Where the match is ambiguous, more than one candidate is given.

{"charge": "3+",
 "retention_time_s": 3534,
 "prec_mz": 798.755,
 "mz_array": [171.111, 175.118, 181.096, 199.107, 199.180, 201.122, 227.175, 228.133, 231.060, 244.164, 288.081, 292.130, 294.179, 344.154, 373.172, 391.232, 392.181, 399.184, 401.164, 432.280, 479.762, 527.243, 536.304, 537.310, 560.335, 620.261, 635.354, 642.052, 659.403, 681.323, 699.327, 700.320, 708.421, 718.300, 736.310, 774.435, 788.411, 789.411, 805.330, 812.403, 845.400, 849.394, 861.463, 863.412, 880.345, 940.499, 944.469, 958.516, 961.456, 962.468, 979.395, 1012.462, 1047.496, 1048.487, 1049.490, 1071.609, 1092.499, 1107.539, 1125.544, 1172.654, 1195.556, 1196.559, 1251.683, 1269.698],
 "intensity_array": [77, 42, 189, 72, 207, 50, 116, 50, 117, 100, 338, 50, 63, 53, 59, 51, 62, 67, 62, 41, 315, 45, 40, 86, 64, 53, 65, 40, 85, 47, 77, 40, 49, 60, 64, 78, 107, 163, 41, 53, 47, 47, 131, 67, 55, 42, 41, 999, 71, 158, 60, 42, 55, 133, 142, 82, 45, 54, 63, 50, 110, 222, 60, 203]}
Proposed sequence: LLSSAFDEVYPTLPSDVQTAIK
ID confidence: confident
Other candidates: nothing close
PTMs: none
Formula: C109H172N24O36
Explained intensity: 54%
Ions assigned: 171.111 is internal PT-CO; 181.096 is internal PT-H2O; 199.107 is internal PT; 199.180 is a2; 201.122 is internal LS; 227.175 is b2; 228.133 is internal VQ; 392.181 is internal EVY; 399.184 is internal PSDV; 432.280 is y4; 479.762 is y9++; 527.243 is internal PSDVQ; 536.304 is y10++; 560.335 is y5; 635.354 is y12++; 659.403 is y6; 774.435 is y7; 845.400 is b8-H2O; 861.463 is y8; 863.412 is b8; 940.499 is y9-H2O; 944.469 is b9-H2O; 958.516 is y9; 1071.609 is y10; 1107.539 is b10-H2O; 1125.544 is b10; 1172.654 is y11; 1251.683 is y12-H2O; 1269.698 is y12

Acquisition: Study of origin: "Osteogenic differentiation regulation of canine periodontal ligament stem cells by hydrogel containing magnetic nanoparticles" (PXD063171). organism=Canis lupus lupus. Experimental condition: material: periodontal ligament stem cells. Digest: trypsin. The mass spectrometer used for acquisition was Q Exactive.